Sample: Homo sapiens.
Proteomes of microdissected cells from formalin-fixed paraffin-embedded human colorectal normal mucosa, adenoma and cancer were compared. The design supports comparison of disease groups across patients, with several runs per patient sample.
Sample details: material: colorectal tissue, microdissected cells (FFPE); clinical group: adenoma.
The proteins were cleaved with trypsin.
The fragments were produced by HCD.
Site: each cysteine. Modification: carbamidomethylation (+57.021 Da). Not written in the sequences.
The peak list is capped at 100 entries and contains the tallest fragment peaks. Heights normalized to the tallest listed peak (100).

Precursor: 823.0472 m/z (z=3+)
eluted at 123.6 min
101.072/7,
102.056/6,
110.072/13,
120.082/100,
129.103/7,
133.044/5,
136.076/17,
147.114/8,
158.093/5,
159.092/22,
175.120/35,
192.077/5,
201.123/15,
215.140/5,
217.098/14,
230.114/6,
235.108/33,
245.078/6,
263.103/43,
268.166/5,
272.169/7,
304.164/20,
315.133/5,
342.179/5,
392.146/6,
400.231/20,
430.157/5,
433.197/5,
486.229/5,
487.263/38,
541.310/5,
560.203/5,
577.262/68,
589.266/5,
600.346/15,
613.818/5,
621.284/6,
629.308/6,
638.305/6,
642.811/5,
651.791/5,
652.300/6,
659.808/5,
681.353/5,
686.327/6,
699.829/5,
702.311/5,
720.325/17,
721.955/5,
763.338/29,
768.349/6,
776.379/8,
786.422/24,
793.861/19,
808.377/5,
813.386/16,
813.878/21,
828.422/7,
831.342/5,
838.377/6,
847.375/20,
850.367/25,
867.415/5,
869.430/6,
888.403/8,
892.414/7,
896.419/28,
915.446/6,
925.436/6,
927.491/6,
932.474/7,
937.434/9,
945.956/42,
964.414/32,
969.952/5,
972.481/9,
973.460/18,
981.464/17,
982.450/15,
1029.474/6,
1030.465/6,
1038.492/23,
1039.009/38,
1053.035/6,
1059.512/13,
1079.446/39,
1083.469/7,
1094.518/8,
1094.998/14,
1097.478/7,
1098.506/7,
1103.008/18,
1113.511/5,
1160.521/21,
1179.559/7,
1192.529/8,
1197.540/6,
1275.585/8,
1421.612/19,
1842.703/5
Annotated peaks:
m/z 175.120: y1 +R
m/z 304.164: y2 +E
m/z 433.197: y3 +E
m/z 577.262: y5 +GS
m/z 763.338: y6 +W
m/z 850.367: y7 +S
m/z 964.414: y8 +N
m/z 1079.446: y9 +D
m/z 1192.529: y10 +I
m/z 1421.612: y12 +TQ
m/z 896.419: y15^2 +VRN(+0.98)
m/z 945.956: y16^2 +V
m/z 981.464: y17^2 +A
m/z 1038.492: y18^2 +N
m/z 1103.008: y19^2 +E
m/z 1160.521: y20^2 +D
m/z 263.103: b2 +FD
m/z 392.146: b3 +E
m/z 1275.585: b11
m/z 638.305: b11^2
m/z 158.093: y1-17
m/z 651.791: y11-18^2
m/z 702.311: y12-18^2
m/z 838.377: y14-17^2
m/z 972.481: y17-18^2
m/z 1094.518: y19-17^2
m/z 560.203: b5-17
m/z 1029.474: b9-17
m/z 629.308: b11-18^2
m/z 686.327: b12-17^2
m/z 937.434: b16-17^2
m/z 235.108: a2
m/z 230.114: TQ internal
m/z 245.078: DE internal
m/z 315.133: ENA internal
m/z 430.157: DENA internal
m/z 101.072: imm(Q)
m/z 102.056: imm(E)
m/z 120.082: imm(F)
m/z 159.092: imm(W)
Proposed peptides:
  FDENAVVRN(+0.98)TQIDNSWGSEER 70%
  FDENAVVRNTQ(+0.98)IDNSWGSEER 30%
Organism: Homo sapiens
Neutral mass: 2466.120 Da